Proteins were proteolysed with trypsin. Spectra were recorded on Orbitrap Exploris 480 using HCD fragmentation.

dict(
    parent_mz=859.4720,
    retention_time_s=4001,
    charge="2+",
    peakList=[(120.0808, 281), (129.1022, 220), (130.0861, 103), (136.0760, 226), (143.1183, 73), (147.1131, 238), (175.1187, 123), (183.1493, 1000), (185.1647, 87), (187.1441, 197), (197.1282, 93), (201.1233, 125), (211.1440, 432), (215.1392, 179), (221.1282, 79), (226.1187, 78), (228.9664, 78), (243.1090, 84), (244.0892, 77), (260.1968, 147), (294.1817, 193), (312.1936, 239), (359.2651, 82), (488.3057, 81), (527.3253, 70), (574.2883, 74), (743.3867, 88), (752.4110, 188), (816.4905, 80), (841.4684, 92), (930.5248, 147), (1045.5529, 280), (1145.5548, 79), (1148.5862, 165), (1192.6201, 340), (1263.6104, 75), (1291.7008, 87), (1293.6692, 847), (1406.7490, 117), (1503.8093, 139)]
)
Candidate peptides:
* LTPITFDNTNLEVLK (0.99)
Mods: none
Monoisotopic mass: 1716.9298 Da
Error: -0.2 ppm
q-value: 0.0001
Observed mass: 1716.929 Da
Fragment matches: 120.0808 = F immonium, 129.1022 = y1-18, 130.0861 = y1-17, 147.1131 = y1, 183.1493 = int. PI-28, 187.1441 = a2, 197.1282 = b2-18, 211.1440 = int. PI, 215.1392 = b2, 260.1968 = y2, 294.1817 = b3-18, 312.1936 = b3, 359.2651 = y3, 488.3057 = y4, 574.2883 = int. PITFD, 752.4110 = y13^2, 816.4905 = y7, 930.5248 = y8, 1045.5529 = y9, 1192.6201 = y10, 1293.6692 = y11, 1406.7490 = y12, 1503.8093 = y13